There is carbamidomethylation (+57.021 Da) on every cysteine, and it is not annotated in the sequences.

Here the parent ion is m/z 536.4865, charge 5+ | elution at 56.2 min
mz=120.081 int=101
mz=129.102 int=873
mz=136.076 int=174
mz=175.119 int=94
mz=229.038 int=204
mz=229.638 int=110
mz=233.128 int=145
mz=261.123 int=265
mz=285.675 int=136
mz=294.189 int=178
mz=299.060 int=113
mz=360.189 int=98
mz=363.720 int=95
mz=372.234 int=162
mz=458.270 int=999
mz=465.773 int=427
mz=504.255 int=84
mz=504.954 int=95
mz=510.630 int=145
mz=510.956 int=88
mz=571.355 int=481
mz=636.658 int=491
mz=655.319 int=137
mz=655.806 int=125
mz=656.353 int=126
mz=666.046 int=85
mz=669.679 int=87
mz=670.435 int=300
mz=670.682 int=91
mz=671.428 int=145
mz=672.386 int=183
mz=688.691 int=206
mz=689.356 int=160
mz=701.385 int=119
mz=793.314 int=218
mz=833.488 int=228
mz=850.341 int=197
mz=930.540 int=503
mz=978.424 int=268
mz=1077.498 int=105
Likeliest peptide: KKMNLGVGAYRDDN[Deamidated]GKPYVLPSVR
P(correct): 75%
Close rivals: another sequence or form, 25%
Interpreted peaks:
* 458.27 = y4
* 129.10 = b2^2
* 930.54 = y8
* 636.66 = y17^3
* 571.36 = y5
* 465.77 = y8^2
* 261.12 = internal-PY
* 833.49 = y7
* 688.69 = y19^3
* 672.39 = b6
* 136.08 = Imm-Y
* 233.13 = internal-PY-CO
* 229.64 = y4^2
* 360.19 = internal-PYV
* 175.12 = y1
* 669.68 = y18^3

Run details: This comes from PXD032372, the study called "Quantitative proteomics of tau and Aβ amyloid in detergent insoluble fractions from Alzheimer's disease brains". The sample material stems from Homo sapiens. Recorded for this sample: material: frontal cortex; clinical group: Alzheimer's disease. Digest: Lys-N. For these measurements the instrument was Orbitrap Eclipse and fragmentation was done by HCD.